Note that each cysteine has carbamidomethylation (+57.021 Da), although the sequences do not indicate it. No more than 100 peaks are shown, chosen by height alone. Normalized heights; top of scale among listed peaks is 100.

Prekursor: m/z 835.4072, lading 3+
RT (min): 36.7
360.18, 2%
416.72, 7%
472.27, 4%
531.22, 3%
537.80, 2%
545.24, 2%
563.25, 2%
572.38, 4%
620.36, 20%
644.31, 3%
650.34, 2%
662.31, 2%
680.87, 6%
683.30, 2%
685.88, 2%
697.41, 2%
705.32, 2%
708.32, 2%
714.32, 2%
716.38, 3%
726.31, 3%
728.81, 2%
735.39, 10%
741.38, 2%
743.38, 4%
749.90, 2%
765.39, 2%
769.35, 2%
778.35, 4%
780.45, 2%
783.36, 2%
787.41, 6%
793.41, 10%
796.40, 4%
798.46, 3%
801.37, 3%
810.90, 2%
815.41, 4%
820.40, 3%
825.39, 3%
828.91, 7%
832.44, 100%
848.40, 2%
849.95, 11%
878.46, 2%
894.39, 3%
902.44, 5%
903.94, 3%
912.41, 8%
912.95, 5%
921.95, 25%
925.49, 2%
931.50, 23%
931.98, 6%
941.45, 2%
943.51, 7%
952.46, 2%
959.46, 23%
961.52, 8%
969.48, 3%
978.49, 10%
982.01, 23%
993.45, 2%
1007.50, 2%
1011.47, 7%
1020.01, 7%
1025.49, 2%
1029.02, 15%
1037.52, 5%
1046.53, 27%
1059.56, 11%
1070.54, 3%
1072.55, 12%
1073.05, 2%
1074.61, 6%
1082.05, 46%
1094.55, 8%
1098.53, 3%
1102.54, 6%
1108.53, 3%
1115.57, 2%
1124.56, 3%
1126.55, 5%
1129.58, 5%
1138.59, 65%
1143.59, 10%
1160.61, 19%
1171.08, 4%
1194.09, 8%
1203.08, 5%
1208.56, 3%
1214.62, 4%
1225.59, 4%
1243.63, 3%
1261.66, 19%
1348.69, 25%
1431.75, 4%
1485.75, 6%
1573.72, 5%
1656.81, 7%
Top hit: VSNM(+15.99)TIWGNHSTTQVPDFLNAR (prob. 99%)
Molecular formula: C108H166N32O35S; Theoretical neutral mass: 2503.1914 Da; Error: +3.3 ppm; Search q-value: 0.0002; Order taken from the database: S2-N3, G8-N9, F18-R22
Fragment assignments: 620.36 [y5]; 735.39 [y6]; 832.44 [y7]; 416.72 [y7^2]; 931.50 [y8]; 1059.56 [y9]; 1160.61 [y10]; 1261.66 [y11]; 1348.69 [y12]; 1485.75 [y13]; 743.38 [y13^2]; 1656.81 [y15]; 828.91 [y15^2]; 921.95 [y16^2]; 978.49 [y17^2]; 1029.02 [y18^2]; 1102.54 [y19^2]; 1203.08 [y21^2]; 662.31 [b6]; 848.40 [b7]; 1573.72 [b14]; 815.41 [y7-NH3]; 1143.59 [y10-NH3]; 820.40 [y15-NH3^2]; 912.95 [y16-H2O^2]; 969.48 [y17-H2O^2]; 1020.01 [y18-H2O^2]; 1070.54 [y19-CH4SO^2]; 1171.08 [y21-CH4SO^2]; 644.31 [b6-H2O]; 714.32 [b13-H2O^2]; 778.35 [b14-H2O^2]
Likely co-fragmented peptide: RVQLAETYLSQAALGDANADAIGR/3 at m/z 835.10, with 787.41 [y8]; 902.44 [y9]; 959.46 [y10]; 1072.55 [y11]; 1214.62 [y13]

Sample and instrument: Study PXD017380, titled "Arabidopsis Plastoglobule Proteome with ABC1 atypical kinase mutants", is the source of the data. Sample from Arabidopsis thaliana. Cleaved with trypsin. Instrument = Q Exactive.